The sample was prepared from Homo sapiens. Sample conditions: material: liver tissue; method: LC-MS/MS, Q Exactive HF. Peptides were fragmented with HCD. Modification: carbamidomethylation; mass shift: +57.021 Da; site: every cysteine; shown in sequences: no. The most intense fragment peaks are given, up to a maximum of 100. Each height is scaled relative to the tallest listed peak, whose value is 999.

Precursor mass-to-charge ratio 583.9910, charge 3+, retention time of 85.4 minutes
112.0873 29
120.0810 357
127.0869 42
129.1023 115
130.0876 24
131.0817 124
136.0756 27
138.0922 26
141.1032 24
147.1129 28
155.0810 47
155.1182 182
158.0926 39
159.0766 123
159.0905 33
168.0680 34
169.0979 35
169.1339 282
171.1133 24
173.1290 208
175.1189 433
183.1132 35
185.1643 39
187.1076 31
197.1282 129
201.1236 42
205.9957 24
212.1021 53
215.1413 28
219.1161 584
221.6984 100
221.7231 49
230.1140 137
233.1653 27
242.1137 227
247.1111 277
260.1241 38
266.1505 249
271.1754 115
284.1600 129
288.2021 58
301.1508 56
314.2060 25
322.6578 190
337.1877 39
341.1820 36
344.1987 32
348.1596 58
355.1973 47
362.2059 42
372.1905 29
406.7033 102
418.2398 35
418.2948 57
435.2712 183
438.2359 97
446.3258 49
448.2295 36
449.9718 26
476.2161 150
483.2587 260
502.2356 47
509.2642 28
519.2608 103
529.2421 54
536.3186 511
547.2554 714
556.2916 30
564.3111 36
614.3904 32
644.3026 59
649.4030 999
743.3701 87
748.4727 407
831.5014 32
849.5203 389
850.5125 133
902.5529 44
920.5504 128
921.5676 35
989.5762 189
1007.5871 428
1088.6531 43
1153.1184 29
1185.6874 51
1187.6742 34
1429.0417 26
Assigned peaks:
mz,ion
175.1189,y_1 +R
288.2021,y_2 +L
435.2712,y_3 +F
536.3186,y_4 +T
649.4030,y_5 +L
748.4727,y_6 +V
849.5203,y_7 +T
920.5504,y_8 +A
1007.5871,y_9 +S
247.1111,b_2 +M[+15.9949]V
348.1596,b_3 +T
476.2161,b_5 +GA
547.2554,b_6 +A
644.3026,b_7 +P
743.3701,b_8 +V
158.0926,y_1-NH3
271.1754,y_2-NH3
418.2398,y_3-NH3
831.5014,y_7-H2O
902.5529,y_8-H2O
989.5762,y_9-H2O
1088.6531,y_10-H2O
1185.6874,y_11-H2O
183.1132,b_2-CH4SO
284.1600,b_3-CH4SO
341.1820,b_4-CH4SO
483.2587,b_6-CH4SO
529.2421,b_6-H2O
219.1161,a_2
519.2608,a_6
131.0817,TG-CO internal
141.1032,AP-CO internal
159.0766,TG internal
169.0979,AP internal
169.1339,PV-CO internal
173.1290,VT-CO internal
187.1076,VS internal
197.1282,PV internal
201.1236,VT internal
212.1021,TGA-H2O internal
230.1140,TGA internal
242.1137,SAT-H2O internal
260.1241,SAT internal
301.1508,TGAA internal
314.2060,TVL internal
344.1987,LTF-H2O internal
355.1973,APVS internal
362.2059,LTF internal
112.0873,imm R-NH3
120.0810,imm F
First choice: M[+15.9949]VTGAAPVSATVLTFLR (99%)
PTMs: oxidation on M1
Monoisotopic mass: 1748.9495 Da
Precursor error: +1.0 ppm
Source protein: Long-chain-fatty-acid--CoA ligase 1 (ACSL1, P33121)
Location: 431-447
Species: Homo sapiens
Precursor neutral mass: 1748.951 Da